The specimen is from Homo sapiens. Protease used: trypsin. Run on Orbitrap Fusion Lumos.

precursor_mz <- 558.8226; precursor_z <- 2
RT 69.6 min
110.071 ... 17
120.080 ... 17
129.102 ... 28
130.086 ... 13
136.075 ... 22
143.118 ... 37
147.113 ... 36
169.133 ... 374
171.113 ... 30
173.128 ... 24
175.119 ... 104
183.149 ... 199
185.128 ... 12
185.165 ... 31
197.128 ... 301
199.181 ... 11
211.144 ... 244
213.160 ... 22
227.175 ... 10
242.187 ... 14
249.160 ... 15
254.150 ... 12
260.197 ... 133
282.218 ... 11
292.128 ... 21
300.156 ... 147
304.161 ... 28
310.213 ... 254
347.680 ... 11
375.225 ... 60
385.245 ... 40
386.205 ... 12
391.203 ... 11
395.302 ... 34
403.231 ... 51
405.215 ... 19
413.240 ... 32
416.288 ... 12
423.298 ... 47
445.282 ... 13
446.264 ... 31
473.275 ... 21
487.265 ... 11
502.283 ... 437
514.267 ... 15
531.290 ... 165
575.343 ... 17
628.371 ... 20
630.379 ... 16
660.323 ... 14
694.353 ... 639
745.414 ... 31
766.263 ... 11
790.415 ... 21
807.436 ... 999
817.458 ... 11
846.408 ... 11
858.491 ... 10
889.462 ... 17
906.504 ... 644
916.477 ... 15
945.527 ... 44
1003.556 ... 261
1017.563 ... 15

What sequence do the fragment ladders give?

Precursor at m/z 558.8226 and 2+, hence neutral mass 1115.631 Da.

Here is the y series, read from the C-terminus and starting from water plus a proton (19.018):
y1 175.119: +156.101 = R
y2 304.161: +129.042 = E
y3 403.231: +99.070 = V
y4 531.290: +128.059 = Q
y5 694.353: +163.063 = Y
y6 807.436: +113.083 = L/I
y7 906.504: +99.068 = V
y8 1003.556: +97.052 = P
From the last y ion to the whole peptide (MH+): 113.08 = L/I

b fragments, read from the N-terminus, starting with one proton (1.007):
b2 211.144: +210.137 = a mass that would fit L/I + P
b3 310.213: +99.069 = V
b4 423.298: +113.085 = L/I

The matched peptide reads LPVLYQVER and has a calculated mass of 1115.634 Da. The ladders do not distinguish L from I.

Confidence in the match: 0.99
Explained peaks:
Imm-Y: 136.075
int. PV-CO: 169.133
y1: 175.119
a2: 183.149
int. VL-CO: 185.165
int. PV: 197.128
b2: 211.144
int. VL: 213.160
a3: 282.218
int. YQ: 292.128
y2: 304.161
b3: 310.213
y5++: 347.680
y3-NH3: 386.205
a4: 395.302
y3: 403.231
int. LYQ: 405.215
b4: 423.298
int. PVLY: 473.275
y8++: 502.283
y4-NH3: 514.267
y4: 531.290
y5: 694.353
y6-NH3: 790.415
y6: 807.436
y7: 906.504
y8: 1003.556